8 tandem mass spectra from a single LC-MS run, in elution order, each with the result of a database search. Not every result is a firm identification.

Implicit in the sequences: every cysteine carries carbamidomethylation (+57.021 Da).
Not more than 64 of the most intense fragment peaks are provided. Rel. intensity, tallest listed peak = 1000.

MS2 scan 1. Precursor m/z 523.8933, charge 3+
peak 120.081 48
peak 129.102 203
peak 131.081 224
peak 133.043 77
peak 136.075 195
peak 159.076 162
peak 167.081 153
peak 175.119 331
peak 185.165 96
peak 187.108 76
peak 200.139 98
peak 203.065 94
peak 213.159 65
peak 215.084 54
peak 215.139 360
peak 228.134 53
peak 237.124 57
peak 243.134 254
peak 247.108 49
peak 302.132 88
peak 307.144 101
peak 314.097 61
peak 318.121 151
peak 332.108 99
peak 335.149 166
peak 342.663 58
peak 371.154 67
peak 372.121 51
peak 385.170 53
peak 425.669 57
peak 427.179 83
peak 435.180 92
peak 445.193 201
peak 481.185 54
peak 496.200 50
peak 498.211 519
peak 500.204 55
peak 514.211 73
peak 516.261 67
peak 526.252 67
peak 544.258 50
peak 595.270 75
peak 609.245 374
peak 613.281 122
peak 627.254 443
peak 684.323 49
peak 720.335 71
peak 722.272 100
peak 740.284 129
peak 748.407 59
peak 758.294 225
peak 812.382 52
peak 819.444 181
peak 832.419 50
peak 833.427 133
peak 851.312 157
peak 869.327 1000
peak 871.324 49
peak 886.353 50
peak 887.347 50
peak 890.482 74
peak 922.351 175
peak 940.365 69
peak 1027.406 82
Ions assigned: 175.12 -> y1; 335.15 -> y2; 498.21 -> y3; 627.25 -> y4; 758.29 -> y5; 886.35 -> y6; 243.13 -> b2; 445.19 -> b4; 544.26 -> b5; 613.28 -> b6; 684.32 -> b7; 812.38 -> b8; 318.12 -> y2-NH3; 481.19 -> y3-NH3; 609.25 -> y4-H2O; 740.28 -> y5-H2O; 869.33 -> y6-NH3; 940.37 -> y7-NH3; 427.18 -> b4-H2O; 526.25 -> b5-H2O; 595.27 -> b6-H2O; 215.14 -> a2; 516.26 -> a5; 203.07 -> internal SD; 302.13 -> internal SDV; 314.10 -> internal ESD-H2O; 332.11 -> internal ESD; 371.15 -> internal SDVS[Dehydrated]; 133.04 -> imm C(cam); 136.08 -> imm Y
Plausible peptides:
- LESDVS[Dehydrated]AQMEYCR (0.80)

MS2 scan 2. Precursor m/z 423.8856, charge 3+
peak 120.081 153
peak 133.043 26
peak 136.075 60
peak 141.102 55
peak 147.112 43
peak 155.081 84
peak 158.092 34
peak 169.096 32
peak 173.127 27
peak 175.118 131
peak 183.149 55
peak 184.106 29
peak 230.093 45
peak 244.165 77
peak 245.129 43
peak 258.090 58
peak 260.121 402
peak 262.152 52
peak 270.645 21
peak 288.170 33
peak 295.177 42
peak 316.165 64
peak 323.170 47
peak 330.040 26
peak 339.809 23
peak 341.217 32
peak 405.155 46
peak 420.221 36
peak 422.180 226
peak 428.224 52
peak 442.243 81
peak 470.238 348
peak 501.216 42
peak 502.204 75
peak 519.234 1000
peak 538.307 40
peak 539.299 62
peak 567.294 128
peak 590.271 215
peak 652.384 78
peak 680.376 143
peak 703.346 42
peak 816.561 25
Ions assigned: 175.12 -> y1; 262.15 -> y2; 422.18 -> y3; 519.23 -> y4; 260.12 -> y4 2+; 590.27 -> y5; 703.35 -> y6; 155.08 -> b2; 323.17 -> b4; 470.24 -> b5; 567.29 -> b6; 680.38 -> b7; 158.09 -> y1-NH3; 405.16 -> y3-NH3; 502.20 -> y4-NH3; 295.18 -> a4; 442.24 -> a5; 539.30 -> a6; 652.38 -> a7; 141.10 -> internal S[Dehydrated]V-CO; 169.10 -> internal S[Dehydrated]V; 230.09 -> internal PC-CO; 245.13 -> internal FP; 258.09 -> internal PC; 316.17 -> internal S[Dehydrated]VF; 120.08 -> imm F; 133.04 -> imm C(cam)
Plausible peptides:
- GPS[Dehydrated]VFPLAPCSR (0.85)

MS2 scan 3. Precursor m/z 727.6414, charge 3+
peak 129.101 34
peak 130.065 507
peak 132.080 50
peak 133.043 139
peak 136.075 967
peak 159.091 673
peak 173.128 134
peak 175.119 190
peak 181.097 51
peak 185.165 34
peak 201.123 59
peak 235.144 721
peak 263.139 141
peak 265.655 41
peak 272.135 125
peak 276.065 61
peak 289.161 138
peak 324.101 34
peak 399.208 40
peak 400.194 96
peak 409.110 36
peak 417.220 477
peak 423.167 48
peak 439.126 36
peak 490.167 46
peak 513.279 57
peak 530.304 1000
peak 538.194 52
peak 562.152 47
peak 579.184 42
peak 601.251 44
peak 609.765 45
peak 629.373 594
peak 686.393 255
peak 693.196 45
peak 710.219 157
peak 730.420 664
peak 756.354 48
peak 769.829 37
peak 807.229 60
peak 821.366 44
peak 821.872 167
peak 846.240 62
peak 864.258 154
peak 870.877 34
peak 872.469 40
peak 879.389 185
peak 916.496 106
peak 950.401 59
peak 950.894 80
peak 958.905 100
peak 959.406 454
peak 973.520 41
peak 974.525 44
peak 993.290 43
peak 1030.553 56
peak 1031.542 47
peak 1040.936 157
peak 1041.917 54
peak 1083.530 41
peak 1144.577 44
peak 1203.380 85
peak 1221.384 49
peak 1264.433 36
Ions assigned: 175.12 -> y1; 289.16 -> y2; 417.22 -> y3; 530.30 -> y4; 265.66 -> y4 2+; 629.37 -> y5; 730.42 -> y6; 916.50 -> y7; 973.52 -> y8; 1030.55 -> y9; 1144.58 -> y10; 263.14 -> b2; 423.17 -> b3; 562.15 -> b4; 693.20 -> b5; 807.23 -> b6; 272.14 -> y2-NH3; 399.21 -> y3-H2O; 400.19 -> y3-NH3; 513.28 -> y4-NH3; 870.88 -> y15-H2O 2+; 950.89 -> y16-H2O 2+; 235.14 -> a2; 173.13 -> internal TV-CO; 201.12 -> internal TV; 324.10 -> internal YC; 133.04 -> imm C(cam); 136.08 -> imm Y; 159.09 -> imm W; 974.53 -> y8 M+1
Plausible peptides:
- VYCDMNTENGGWTVIQNR and an aluminium ion in place of three protons (+23.958 Da), position not fixed by the fragments (0.90)

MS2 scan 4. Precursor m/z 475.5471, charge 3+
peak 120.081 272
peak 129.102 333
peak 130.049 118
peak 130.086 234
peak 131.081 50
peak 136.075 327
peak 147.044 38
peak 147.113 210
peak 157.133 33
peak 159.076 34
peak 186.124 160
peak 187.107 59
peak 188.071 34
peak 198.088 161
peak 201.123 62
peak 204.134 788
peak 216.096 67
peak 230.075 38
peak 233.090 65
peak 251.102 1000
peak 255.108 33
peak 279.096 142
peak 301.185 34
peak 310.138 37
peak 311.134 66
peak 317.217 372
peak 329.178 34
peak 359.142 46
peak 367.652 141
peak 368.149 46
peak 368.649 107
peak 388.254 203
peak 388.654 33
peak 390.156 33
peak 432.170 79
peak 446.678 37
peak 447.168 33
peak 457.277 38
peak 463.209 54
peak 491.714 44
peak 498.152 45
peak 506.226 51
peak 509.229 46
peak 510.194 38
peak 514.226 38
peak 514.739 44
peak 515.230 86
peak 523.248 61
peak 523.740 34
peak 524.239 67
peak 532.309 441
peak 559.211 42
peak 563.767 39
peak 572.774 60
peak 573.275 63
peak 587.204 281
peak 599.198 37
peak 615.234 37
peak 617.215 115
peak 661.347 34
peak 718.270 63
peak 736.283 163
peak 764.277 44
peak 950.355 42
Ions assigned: none
Plausible peptides: unassigned

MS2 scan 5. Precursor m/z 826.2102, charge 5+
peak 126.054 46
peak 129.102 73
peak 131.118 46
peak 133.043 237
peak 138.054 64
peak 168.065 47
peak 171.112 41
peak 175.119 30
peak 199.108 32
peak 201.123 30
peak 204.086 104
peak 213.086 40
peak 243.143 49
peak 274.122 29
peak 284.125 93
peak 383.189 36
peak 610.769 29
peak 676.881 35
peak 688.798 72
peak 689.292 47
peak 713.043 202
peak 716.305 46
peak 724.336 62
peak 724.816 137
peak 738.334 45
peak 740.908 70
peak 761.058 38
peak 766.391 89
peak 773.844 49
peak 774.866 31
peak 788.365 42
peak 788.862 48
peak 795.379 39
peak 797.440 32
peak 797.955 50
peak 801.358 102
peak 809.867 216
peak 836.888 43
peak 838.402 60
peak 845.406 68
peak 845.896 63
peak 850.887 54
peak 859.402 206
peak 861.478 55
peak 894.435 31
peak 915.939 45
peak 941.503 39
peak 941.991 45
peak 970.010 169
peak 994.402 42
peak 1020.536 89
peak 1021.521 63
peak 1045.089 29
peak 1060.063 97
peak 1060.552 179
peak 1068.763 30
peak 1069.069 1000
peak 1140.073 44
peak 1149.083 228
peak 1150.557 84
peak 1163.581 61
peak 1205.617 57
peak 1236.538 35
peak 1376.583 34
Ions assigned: 175.12 -> y1; 676.88 -> y11 2+; 740.91 -> y12 2+; 861.48 -> y14 2+; 941.50 -> y15 2+; 970.01 -> y16 2+; 1020.54 -> y17 2+; 1069.07 -> y18 2+; 713.04 -> y18 3+; 1149.08 -> y19 2+; 766.39 -> y19 3+; 1205.62 -> y20 2+; 243.14 -> b2; 1236.54 -> b12; 724.82 -> b14 2+; 809.87 -> b16 2+; 859.40 -> b17 2+; 915.94 -> b18 2+; 1060.06 -> y18-H2O 2+; 1060.55 -> y18-NH3 2+; 1140.07 -> y19-H2O 2+; 716.31 -> b14-NH3 2+; 801.36 -> b16-NH3 2+; 850.89 -> b17-NH3 2+; 171.11 -> internal LG; 199.11 -> internal PT; 213.09 -> internal PD; 274.12 -> internal CL; 284.13 -> internal APD; 383.19 -> internal PDLG; 133.04 -> imm C(cam)
Plausible peptides:
- [Carbamyl]-KAPDAGGCLHADPDLGVLCPTGCQLQEALLQQERPIR (0.25)

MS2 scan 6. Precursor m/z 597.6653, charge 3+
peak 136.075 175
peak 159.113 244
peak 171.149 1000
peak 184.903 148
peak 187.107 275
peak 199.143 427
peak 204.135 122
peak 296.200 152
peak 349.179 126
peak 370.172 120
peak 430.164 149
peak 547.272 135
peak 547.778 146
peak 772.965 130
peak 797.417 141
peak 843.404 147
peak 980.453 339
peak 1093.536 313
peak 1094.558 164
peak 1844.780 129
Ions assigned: 204.14 -> y2; 980.45 -> y8; 1093.54 -> y9; 547.27 -> y9 2+; 199.14 -> b2; 187.11 -> y2-NH3; 171.15 -> a2; 547.78 -> y9 2+ M+1
Plausible peptides:
- VVSVLTVLHQDWLN[Ammonia-loss]GK (0.25)
- VVSVLTVLHQ[Ammonia-loss]DWLNGK (0.15)

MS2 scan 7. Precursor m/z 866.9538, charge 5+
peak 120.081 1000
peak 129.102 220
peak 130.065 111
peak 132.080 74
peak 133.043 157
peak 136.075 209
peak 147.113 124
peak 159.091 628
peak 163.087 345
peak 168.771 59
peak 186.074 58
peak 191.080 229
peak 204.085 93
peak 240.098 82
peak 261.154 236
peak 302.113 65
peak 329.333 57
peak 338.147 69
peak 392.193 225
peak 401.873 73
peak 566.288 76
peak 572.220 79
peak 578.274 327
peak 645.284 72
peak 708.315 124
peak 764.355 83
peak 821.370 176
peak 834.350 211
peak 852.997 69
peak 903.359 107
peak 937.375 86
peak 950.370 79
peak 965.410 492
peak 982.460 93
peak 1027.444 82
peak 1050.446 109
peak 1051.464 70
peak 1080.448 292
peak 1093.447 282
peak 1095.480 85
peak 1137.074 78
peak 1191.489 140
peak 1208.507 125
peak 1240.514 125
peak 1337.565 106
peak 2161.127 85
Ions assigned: 147.11 -> y1; 261.15 -> y2; 392.19 -> y3; 578.27 -> y4; 764.36 -> y5; 821.37 -> y6; 965.41 -> y8; 1080.45 -> y9; 1208.51 -> y10; 1337.57 -> y11; 191.08 -> b1; 338.15 -> b2; 834.35 -> b7; 1093.45 -> b9; 1240.51 -> b10; 129.10 -> y1-H2O; 1191.49 -> y10-NH3; 645.28 -> b5-H2O; 163.09 -> a1; 302.11 -> internal WD; 120.08 -> imm F; 133.04 -> imm C(cam); 159.09 -> imm W
Plausible peptides:
- [Carbamyl]-FFTSHNGMQFSTWDNDNDKFEGNCAEQDGSGWWMNK (0.40)

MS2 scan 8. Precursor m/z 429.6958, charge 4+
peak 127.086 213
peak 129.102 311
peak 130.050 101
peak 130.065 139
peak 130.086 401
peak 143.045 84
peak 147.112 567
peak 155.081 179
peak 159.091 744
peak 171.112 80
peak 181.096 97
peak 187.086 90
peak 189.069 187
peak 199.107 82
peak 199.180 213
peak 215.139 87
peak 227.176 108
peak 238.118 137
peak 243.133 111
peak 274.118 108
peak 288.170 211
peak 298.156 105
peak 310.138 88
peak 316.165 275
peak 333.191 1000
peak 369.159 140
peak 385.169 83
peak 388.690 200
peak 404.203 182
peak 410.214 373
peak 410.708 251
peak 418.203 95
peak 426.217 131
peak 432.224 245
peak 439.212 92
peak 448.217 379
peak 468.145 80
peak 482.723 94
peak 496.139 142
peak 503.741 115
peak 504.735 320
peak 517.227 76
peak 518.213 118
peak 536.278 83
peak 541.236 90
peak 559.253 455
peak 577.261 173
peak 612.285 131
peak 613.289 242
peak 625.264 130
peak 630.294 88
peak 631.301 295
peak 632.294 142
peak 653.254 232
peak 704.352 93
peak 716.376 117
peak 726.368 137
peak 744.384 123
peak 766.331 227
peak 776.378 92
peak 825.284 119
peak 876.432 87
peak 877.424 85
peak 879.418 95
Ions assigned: 147.11 -> y1; 333.19 -> y2; 448.22 -> y3; 577.26 -> y4; 189.07 -> b2; 653.25 -> b6; 766.33 -> b7; 879.42 -> b8; 129.10 -> y1-H2O; 130.09 -> y1-NH3; 316.17 -> y2-NH3; 559.25 -> y4-H2O; 369.16 -> b4-H2O; 127.09 -> internal GP-CO; 155.08 -> internal GP; 171.11 -> internal PT-CO; 181.10 -> internal PT-H2O; 199.11 -> internal PT; 199.18 -> internal LL-CO; 215.14 -> internal IE-CO; 227.18 -> internal LL; 243.13 -> internal IE; 159.09 -> imm W
Plausible peptides:
- MGPTELLIEMEDWK with an aluminium ion in place of three protons (+23.958 Da); the site is not settled (0.90)

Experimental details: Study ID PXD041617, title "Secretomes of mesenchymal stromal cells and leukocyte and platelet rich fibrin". The material is from Homo sapiens. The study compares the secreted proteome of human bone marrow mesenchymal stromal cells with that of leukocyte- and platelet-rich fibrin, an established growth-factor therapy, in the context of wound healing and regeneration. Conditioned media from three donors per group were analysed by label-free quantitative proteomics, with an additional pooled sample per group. Sample conditions: material: L-PRF conditioned medium; extract: conditioned medium, 3 kDa ultrafiltration. Proteins were proteolysed with trypsin. Acquisition details: instrument LTQ Orbitrap Elite, fragmentation HCD.